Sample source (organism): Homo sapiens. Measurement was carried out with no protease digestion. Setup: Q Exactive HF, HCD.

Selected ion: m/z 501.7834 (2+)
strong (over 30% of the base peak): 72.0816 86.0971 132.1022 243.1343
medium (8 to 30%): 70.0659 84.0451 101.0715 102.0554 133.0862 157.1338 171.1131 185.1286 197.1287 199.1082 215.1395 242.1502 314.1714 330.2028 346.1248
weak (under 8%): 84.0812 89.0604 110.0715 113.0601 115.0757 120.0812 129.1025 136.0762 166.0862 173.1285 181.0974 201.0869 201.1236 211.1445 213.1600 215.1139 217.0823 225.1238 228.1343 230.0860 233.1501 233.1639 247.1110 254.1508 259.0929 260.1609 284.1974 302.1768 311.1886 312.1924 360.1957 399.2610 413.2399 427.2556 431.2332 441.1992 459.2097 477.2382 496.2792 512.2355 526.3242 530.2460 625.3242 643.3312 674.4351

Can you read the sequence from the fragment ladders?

The uncharged mass of the precursor at m/z 501.7834 (2+) is 1001.552 Da.

y ladder as read from the C-terminus, with water plus a proton (19.018) as the base:
y1 132.1022: +113.0844 = L/I
y2 233.1501: +101.0479 = T
y3 330.2028: +97.0527 = P
y4 477.2382: +147.0354 = M(+15.99)
Last y ion to whole peptide (MH+): 525.32 = a gap of unknown composition

b-ion ladder, read starting at the N-terminus, from a single proton (1.007):
b2 243.1343: +242.1270 = possibly E + L/I, or K + N (order not shown)
b3 314.1714: +71.0371 = A
b4 427.2556: +113.0842 = L/I
b5 526.3242: +99.0686 = V

Together the steps give [242.1270]ALVM[Oxidation]PTL, with each open stretch written as its mass. L = Leu or Ile.

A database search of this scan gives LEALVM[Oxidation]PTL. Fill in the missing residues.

LE weighs 242.127, for the gap of 242.1270.
The peptide's calculated mass is 1001.547 Da.

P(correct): 99%
Assigned peaks: {"immonium P": 70.07, "immonium V": 72.08, "immonium E-H2O": 84.05, "immonium L/I": 86.10, "immonium E": 102.06, "y1": 132.10, "int. AL-CO": 157.13, "int. PT-CO": 171.11, "int. PT-H2O": 181.10, "int. AL": 185.13, "int. PT": 199.11, "int. EA": 201.09, "int. LV": 213.16, "a2": 215.14, "b2-H2O": 225.12, "y2": 233.15, "b2": 243.13, "int. VM[Oxidation]": 247.11, "int. ALV": 284.20, "y3-H2O": 312.19, "b3": 314.17, "y3": 330.20, "int. LVM[Oxidation]": 360.20, "a4": 399.26, "y4-CH4SO": 413.24, "b4": 427.26, "int. ALVM[Oxidation]": 431.23, "y4": 477.24, "b5": 526.32}